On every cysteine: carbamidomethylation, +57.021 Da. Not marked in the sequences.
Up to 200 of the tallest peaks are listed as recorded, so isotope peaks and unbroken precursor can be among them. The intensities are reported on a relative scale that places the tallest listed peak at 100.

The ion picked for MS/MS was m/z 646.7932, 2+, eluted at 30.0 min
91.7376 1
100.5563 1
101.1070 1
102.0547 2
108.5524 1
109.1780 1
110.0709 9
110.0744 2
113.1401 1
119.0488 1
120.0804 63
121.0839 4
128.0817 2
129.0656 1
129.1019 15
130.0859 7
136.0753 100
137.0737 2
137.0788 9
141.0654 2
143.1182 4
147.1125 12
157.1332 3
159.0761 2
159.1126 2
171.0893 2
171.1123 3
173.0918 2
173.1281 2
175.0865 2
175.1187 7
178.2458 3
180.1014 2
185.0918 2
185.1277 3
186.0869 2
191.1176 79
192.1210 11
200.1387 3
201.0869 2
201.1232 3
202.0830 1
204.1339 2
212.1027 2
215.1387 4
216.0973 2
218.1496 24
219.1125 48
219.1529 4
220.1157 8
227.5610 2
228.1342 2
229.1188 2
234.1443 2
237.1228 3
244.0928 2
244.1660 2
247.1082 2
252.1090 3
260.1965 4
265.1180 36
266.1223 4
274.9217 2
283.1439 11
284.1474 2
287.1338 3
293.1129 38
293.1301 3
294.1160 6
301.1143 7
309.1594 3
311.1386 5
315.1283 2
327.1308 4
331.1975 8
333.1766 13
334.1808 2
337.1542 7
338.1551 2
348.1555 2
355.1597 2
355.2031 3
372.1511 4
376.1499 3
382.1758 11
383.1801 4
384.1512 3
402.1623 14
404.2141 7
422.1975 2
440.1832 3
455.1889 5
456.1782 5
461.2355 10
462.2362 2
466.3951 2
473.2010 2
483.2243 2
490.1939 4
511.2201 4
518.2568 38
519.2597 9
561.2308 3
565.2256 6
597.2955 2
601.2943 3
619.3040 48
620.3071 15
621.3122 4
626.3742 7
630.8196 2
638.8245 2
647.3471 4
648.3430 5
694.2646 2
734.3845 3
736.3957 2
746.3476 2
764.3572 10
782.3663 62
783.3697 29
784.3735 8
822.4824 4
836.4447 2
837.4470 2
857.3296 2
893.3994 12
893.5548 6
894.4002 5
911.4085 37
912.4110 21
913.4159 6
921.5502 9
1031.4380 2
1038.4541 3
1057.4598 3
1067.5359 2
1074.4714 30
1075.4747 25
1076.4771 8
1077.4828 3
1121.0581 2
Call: AFYEYTGGADAK
Estimated probability: 99%
Also possible: -
Modifications: none; Elemental formula: C59H81N13O20; Calculated monoisotopic mass: 1291.5721 Da; Precursor mass error: -0.2 ppm; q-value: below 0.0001
Fragment annotation: 101.1070 K immonium | 102.0547 E immonium | 120.0804 F immonium | 121.0839 F immonium M+1 | 129.0656 int GA | 129.1019 y1-H2O+ | 130.0859 y1-NH3+ | 136.0753 Y immonium | 137.0788 Y immonium M+1 | 141.0654 int TG-H2O | 147.1125 y1+ | 159.0761 int TG | 186.0869 int GGA | 191.1176 a2+ | 192.1210 a2+ M+1 | 200.1387 y2-H2O+ | 201.1232 y2-NH3+ | 216.0973 int TGG | 218.1496 y2+ | 219.1125 b2+ | 219.1529 y2+ M+1 | 220.1157 b2+ M+1 | 237.1228 int YT-CO | 244.0928 int GAD | 247.1082 int YT-H2O | 265.1180 int YT | 266.1223 int YT M+1 | 283.1439 int FY-CO | 284.1474 int FY-CO M+1 | 287.1338 int TGGA | 293.1129 int YE | 294.1160 int YE M+1 | 301.1143 int GGAD | 311.1386 int FY | 315.1283 int GADA | 333.1766 y3+ | 334.1808 y3+ M+1 | 382.1758 b3+ | 383.1801 b3+ M+1 | 404.2141 y4+ | 440.1832 int FYE | 456.1782 int YEY | 461.2355 y5+ | 462.2362 y5+ M+1 | 483.2243 a4+ | 511.2201 b4+ | 518.2568 y6+ | 519.2597 y6+ M+1 | 601.2943 y7-H2O+ | 619.3040 y7+ | 620.3071 y7+ M+1 | 621.3122 y7+ M+2 | 764.3572 y8-H2O+ | 782.3663 y8+ | 783.3697 y8+ M+1 | 784.3735 y8+ M+2 | 893.3994 y9-H2O+ | 894.4002 y9-H2O+ M+1 | 911.4085 y9+ | 912.4110 y9+ M+1 | 913.4159 y9+ M+2 | 1074.4714 y10+ | 1075.4747 y10+ M+1 | 1076.4771 y10+ M+2 | 1077.4828 y10+ M+3

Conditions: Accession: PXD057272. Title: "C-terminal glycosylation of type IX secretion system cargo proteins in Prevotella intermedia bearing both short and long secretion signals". The sample was sourced from Prevotella intermedia ATCC 25611 = DSM 20706. Sample details: strain: ATCC 25611; medium: brain-heart infusion and tryptic soy broth with hemin, vitamin K and cysteine; time: 24 h growth. Proteins were cut into peptides with trypsin. Acquisition instrument: Orbitrap Fusion Lumos.